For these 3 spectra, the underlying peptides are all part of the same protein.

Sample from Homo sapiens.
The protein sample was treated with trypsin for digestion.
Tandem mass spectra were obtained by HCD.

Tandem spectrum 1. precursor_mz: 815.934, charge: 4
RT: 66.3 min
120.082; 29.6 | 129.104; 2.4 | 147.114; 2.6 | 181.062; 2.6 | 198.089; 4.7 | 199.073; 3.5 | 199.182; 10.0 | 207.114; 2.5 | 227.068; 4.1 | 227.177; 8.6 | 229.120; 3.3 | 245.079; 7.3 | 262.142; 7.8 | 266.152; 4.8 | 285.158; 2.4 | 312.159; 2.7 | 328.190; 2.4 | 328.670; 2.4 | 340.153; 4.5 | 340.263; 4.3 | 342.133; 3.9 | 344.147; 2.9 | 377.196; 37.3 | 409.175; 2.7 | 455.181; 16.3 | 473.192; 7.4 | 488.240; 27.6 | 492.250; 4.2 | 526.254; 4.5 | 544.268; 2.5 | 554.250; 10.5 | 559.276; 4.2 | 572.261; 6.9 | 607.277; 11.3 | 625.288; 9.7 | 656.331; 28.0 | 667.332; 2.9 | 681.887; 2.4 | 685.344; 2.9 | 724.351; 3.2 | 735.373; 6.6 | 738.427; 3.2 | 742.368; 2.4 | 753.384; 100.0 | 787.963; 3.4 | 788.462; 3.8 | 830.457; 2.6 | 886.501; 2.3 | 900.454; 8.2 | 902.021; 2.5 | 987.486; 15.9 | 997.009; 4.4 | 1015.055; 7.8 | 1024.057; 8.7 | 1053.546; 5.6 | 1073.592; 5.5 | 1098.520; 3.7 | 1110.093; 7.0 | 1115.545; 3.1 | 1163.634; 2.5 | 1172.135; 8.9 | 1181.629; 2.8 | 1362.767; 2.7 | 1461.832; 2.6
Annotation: y1 +K 147.114, y2 +D 262.142, y4 +PE 488.240, y5 +A 559.276, y6 +P 656.331, y6²⁺ 328.670, y7 +P 753.384, y7²⁺ 377.196, y8 +F 900.454, y9 +S 987.486, y10 +Q 1115.545, b2 +ED 245.079, b4 +LD 473.192, b5 +V 572.261, b6 +L 685.344, b7 +G 742.368, b18²⁺ 1024.057, b19²⁺ +V 1073.592, y1-H2O 129.104, y7-H2O 735.373, y10-NH3 1098.520, b2-H2O 227.068, b3-H2O 340.153, b4-H2O 455.181, b5-H2O 554.250, b6-H2O 667.332, b7-H2O 724.351, b18-H2O²⁺ 1015.055, b21-H2O²⁺ 1172.135, a5 544.268, int. DL 229.120, int. PPA 266.152, int. VAN 285.158, int. LDV 328.190, int. PED 342.133, int. DLD 344.147, int. PPAPE 492.250, int. PPAPED 607.277, immonium F 120.082
Ranking:
* EDLDVLGLTFRKDLFVANVQSFPPAPEDK	near certain

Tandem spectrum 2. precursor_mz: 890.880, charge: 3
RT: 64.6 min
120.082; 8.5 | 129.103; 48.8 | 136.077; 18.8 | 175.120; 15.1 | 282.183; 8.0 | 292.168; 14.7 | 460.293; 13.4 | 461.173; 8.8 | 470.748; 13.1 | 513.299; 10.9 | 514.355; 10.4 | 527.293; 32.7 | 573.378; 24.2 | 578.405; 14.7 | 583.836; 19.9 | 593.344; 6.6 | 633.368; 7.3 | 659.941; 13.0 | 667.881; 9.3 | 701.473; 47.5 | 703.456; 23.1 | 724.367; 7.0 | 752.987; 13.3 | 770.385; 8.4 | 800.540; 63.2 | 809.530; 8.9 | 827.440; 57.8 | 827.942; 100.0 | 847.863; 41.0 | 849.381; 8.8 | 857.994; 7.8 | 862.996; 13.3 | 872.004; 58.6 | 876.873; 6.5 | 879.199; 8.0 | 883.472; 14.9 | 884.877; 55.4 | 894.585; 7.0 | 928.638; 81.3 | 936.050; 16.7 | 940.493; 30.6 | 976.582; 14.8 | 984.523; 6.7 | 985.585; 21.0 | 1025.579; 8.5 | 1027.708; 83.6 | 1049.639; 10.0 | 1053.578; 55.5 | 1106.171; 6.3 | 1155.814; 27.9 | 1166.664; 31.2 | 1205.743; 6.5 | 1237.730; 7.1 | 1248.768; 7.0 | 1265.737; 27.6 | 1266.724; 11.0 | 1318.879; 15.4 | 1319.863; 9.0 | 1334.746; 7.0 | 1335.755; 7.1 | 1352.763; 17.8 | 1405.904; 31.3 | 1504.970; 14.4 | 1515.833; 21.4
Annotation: y1 +R 175.120, y4 +VVS 460.293, y5 +L 573.378, y6 +K 701.473, y7 +V 800.540, y8 +K 928.638, y9 +V 1027.708, y9²⁺ 514.355, y10 +K 1155.814, y10²⁺ 578.405, y11 +Y 1318.879, y11²⁺ 659.941, y12 +S 1405.904, y12²⁺ 703.456, y13 +V 1504.970, y13²⁺ 752.987, y14²⁺ +I 809.530, y16²⁺ +GI 894.585, y23³⁺ 847.863, b7 770.385, b8 +L 883.472, b9 +G 940.493, b9²⁺ 470.748, b10 +I 1053.578, b10²⁺ 527.293, b11 +I 1166.664, b11²⁺ 583.836, b12 +V 1265.737, b12²⁺ 633.368, b13 +S 1352.763, b14 +Y 1515.833, b16²⁺ +KV 872.004, b17²⁺ +K 936.050, b18²⁺ +V 985.585, b19²⁺ +K 1049.639, b20²⁺ +L 1106.171, b23²⁺ +VVS 1248.768, b13-H2O 1334.746, b13-H2O²⁺ 667.881, b16-H2O²⁺ 862.996, b18-H2O²⁺ 976.582, a10 1025.579, a12 1237.730, precursor-H2O³⁺ 884.877, int. YK 292.168, immonium Y 136.077, b13-H2O M+1 1335.755
Ranking:
* EGANREILGIIVSYKVKVKLVVSR	near certain

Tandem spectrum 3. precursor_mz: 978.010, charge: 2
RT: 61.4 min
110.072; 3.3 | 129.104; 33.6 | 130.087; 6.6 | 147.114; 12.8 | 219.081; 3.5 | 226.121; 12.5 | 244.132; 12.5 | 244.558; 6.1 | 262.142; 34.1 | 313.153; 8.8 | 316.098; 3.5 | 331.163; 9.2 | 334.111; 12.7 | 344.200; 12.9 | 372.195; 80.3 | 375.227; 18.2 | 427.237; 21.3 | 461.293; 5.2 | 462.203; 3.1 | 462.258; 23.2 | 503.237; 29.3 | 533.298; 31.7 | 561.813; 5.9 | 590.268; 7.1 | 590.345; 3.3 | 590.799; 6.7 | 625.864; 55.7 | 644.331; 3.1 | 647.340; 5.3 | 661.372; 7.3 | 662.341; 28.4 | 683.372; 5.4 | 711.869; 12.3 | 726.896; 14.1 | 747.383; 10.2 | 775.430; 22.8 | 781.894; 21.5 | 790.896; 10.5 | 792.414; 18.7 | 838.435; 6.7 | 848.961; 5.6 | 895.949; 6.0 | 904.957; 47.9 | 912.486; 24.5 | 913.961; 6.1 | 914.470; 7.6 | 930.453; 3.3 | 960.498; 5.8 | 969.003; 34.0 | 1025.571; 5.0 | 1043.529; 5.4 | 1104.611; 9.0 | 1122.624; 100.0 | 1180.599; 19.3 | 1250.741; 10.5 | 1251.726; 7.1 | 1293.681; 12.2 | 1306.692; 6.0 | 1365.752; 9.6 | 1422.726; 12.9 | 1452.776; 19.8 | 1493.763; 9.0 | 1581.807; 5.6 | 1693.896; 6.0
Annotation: y1 +K 147.114, y2 +D 262.142, y3 +L 375.227, y4 +S 462.258, y5 +A 533.298, y6 +E 662.341, y7 +L 775.430, y8 +H 912.486, y9 +L 1025.571, y10 +P 1122.624, y10²⁺ 561.813, y11²⁺ +K 625.864, y12 +D 1365.752, y12²⁺ 683.372, y13 +S 1452.776, y13²⁺ 726.896, y14²⁺ +M 792.414, y15²⁺ +L 848.961, b3 +(pyro)-QFL 372.195, b4 +M 503.237, b5 +S 590.268, b8 +DKP 930.453, b9 +L 1043.529, b10 +H 1180.599, b10²⁺ 590.799, b11 +L 1293.681, b11²⁺ 647.340, b12 +E 1422.726, b12²⁺ 711.869, b13 +A 1493.763, b13²⁺ 747.383, b14²⁺ +S 790.896, b15 +L 1693.896, b16²⁺ +D 904.957, y1-H2O 129.104, y1-NH3 130.087, y2-H2O 244.132, y6-H2O 644.331, y10-H2O 1104.611, b14-H2O²⁺ 781.894, b15-H2O²⁺ 838.435, b16-H2O²⁺ 895.949, a3 344.200, precursor-H2O²⁺ 969.003, int. MS 219.081, int. SDK-H2O 313.153, int. MSD-H2O 316.098, int. SDK 331.163, int. MSD 334.111, int. PLHL 461.293, int. MSDK 462.203, int. PLHLEA 661.372, immonium H 110.072
Ranking:
* (pyro)-QFLMSDKPLHLEASLDK	near certain

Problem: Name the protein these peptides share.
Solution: Beta-arrestin-1 (ARRB1, P49407).

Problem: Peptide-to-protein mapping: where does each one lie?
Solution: EDLDVLGLTFRKDLFVANVQSFPPAPEDK (66-94), QFLMSDKPLHLEASLDK (189-205), EGANREILGIIVSYKVKVKLVVSR (308-331).

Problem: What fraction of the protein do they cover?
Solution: covered=70; length=418 residues; coverage=17%